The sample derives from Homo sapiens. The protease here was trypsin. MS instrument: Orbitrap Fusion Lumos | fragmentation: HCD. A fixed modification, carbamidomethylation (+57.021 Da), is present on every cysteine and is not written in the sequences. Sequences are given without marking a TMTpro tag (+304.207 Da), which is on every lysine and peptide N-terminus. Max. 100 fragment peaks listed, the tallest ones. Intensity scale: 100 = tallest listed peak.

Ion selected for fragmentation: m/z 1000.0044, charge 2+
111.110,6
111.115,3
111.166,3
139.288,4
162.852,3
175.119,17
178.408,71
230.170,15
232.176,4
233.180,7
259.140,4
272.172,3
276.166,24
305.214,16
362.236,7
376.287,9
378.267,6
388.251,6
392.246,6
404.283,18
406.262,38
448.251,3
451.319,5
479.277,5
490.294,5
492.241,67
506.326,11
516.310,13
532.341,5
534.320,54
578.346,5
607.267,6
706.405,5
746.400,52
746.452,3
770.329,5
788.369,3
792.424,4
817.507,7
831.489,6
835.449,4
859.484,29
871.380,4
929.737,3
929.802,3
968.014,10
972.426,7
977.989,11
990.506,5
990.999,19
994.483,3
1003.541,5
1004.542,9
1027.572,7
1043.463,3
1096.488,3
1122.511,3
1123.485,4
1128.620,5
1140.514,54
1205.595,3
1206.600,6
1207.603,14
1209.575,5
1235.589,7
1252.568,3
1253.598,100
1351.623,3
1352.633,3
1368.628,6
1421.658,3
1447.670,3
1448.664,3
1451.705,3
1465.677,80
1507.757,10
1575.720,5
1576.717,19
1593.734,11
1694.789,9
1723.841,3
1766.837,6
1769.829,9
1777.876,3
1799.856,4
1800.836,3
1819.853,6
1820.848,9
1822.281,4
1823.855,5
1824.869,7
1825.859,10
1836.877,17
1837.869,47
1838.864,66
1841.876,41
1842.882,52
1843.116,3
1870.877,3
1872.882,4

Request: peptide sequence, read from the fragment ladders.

For precursor m/z 1000.0044 and charge 2+: neutral mass 1997.994 Da.

With water plus a proton (19.018) as the starting point, the y ladder from the C-terminus reads:
y1 175.119: +156.101 = R
y2 276.166: +101.047 = T
y4 492.241: +216.075 = a gap that fits D + T, or E + S (order open)
y5 607.267: +115.026 = D
y6 770.329: +163.062 = Y
y7 871.380: +101.051 = T
y8 972.426: +101.046 = T
y9 1043.463: +71.037 = A
y10 1140.514: +97.051 = P
y11 1253.598: +113.084 = L/I
y12 1368.628: +115.030 = D
y13 1465.677: +97.049 = P
y14 1593.734: +128.057 = Q
How far from the last y ion to MH+? 405.27 = T with the terminal +304.21

b fragments, read from the N-terminus, starting with one proton (1.007):
b1 406.262: +405.255 = T with the terminal +304.21
b2 534.320: +128.058 = Q
b4 746.400: +212.080 = a gap that fits D + P (order open)
b5 859.484: +113.084 = L/I
b7 1027.572: +168.088 = a gap that fits A + P (order open)
b8 1128.620: +101.048 = T
b? 1507.757: +379.137 = a gap, not read here
b? 1723.841: +216.084 = a gap that fits D + T, or E + S (order open)
Between the last b ion and the whole peptide (MH+ - H2O): 257.15 = a gap that fits R + T (order open)

These steps get as far as TQPDLPATTYD<gap 216.084>TR, leaving the gaps open. L stands for leucine or isoleucine, which have the same mass.

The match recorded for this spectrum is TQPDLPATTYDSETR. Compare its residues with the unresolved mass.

Gap 216.084 -> SE (216.075)
Calculated mass 1997.987 Da; observed 1997.994 Da.

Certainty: 99%
Ions assigned: y11 1253.598 | y13 1465.677 | y4 492.241 | y10 1140.514 | b2 534.320 | b4 746.400 | b1 406.262 | b5 859.484 | y2 276.166 | y14-NH3 1576.717 | parent-H2O 2+ 990.999 | y1 175.119 | whole tag 305.214 | b2-H2O 516.310 | y14 1593.734 | a2 506.326 | b14 iso1 1825.859 | b11 1507.757 | y8 972.426 | b7 1027.572 | b14 1824.869 | y11-H2O 1235.589 | y5 607.267 | a5 831.489 | y12 1368.628 | a1 378.267 | y14-H2O 1575.720 | y6 770.329 | b8 1128.620 | y2-NH3 259.140 | y10-NH3 1123.485 | y7 871.380 | y9 1043.463 | b13 1723.841 | y13-NH3 1448.664 | y14-H2O 2+ 788.369 | y10-H2O 1122.511 | y13-H2O 1447.670